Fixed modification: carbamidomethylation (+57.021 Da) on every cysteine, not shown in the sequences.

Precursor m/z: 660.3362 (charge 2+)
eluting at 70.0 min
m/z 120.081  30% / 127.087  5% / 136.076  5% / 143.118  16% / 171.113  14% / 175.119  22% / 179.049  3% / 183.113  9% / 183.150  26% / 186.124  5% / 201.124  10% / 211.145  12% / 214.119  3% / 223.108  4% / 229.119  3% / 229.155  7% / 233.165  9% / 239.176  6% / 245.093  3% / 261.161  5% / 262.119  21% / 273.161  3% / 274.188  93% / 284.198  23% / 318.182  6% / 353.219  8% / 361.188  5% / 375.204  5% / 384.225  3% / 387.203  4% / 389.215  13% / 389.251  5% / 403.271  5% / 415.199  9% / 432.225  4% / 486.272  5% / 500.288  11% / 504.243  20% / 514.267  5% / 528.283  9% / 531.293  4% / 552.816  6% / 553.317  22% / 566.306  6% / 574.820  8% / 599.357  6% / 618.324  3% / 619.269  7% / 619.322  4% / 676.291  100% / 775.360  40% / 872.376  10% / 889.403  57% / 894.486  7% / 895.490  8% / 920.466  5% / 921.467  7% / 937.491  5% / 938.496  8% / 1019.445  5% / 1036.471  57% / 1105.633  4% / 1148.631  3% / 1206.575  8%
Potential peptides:
* LGIFNVGDDDVR: 0.99
Molecular formula: C57H90N16O20
Calculated mass: 1318.6517 Da
Precursor mass error: +4.6 ppm
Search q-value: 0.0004
Observed mass: 1318.658 Da
Order not shown by the fragments: none
Ions assigned:
120.081,F immonium
143.118,a2
171.113,b2
175.119,y1
186.124,internal NV-CO
214.119,internal NV
233.165,internal IF-CO
261.161,internal IF
262.119,internal FN
274.188,y2
284.198,b3
318.182,internal GIF
361.188,internal FNV
375.204,internal IFN
389.215,y3
432.225,internal GIFN
504.243,y4
528.283,b5-NH3
619.269,y5
676.291,y6
775.360,y7
872.376,y8-NH3
889.403,y8
1019.445,y9-NH3
1036.471,y9
1206.575,y11

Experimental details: Derived from Methanococcus maripaludis. Recorded for this sample: strain: JJ (DSM 2067); genome: CP026606; material: cells; medium: McSe medium. The peptides result from digestion with trypsin. Mass spectrometer: Q Exactive. Fragmentation method: HCD.